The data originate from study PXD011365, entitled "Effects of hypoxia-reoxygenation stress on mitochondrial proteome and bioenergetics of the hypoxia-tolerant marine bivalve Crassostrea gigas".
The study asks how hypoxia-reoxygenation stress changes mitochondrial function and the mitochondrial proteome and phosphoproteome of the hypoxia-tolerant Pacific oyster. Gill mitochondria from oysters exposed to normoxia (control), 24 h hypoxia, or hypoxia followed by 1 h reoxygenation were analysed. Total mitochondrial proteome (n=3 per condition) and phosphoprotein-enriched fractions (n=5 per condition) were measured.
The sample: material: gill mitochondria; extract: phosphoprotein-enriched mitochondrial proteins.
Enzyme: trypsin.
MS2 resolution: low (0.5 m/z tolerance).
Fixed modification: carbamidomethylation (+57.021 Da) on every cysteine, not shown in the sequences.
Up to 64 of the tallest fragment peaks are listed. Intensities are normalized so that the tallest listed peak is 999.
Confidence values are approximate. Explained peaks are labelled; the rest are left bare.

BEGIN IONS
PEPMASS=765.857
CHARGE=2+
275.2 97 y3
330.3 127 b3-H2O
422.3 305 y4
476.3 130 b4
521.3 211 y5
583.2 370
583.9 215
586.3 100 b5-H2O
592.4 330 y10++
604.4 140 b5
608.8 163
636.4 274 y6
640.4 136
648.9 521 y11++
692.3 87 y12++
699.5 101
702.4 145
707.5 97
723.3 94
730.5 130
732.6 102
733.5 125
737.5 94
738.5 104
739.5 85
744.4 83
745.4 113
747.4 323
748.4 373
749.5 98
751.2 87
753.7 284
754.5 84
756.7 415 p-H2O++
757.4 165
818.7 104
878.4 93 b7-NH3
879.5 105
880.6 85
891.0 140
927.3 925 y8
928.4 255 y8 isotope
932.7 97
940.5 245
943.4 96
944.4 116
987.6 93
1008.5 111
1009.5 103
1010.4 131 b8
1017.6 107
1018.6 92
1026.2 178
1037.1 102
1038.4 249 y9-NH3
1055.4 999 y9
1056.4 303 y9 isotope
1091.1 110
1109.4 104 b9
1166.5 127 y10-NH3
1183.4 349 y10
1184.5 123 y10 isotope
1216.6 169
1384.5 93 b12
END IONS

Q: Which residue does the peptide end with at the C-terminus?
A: K = lysine.

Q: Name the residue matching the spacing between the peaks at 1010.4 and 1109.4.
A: Here the gap is 99.0, a match for valine (V) with its residue mass of 99.1.

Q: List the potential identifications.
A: FSIQQCMDVFGAK (99%)

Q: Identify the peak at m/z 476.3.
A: The peak at m/z 476.3 belongs to b4, i.e. the first 4 residues (FSIQ), charge 1+.

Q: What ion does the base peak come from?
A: Ion: y9. m/z: 1055.4. Corresponds to the last 9 residues (QCMDVFGAK), charge 1+.

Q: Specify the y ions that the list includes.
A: y3, y4, y5, y6, y8, y9, y10, y11 and y12.

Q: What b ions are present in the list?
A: b4, b5, b8, b9 and b12.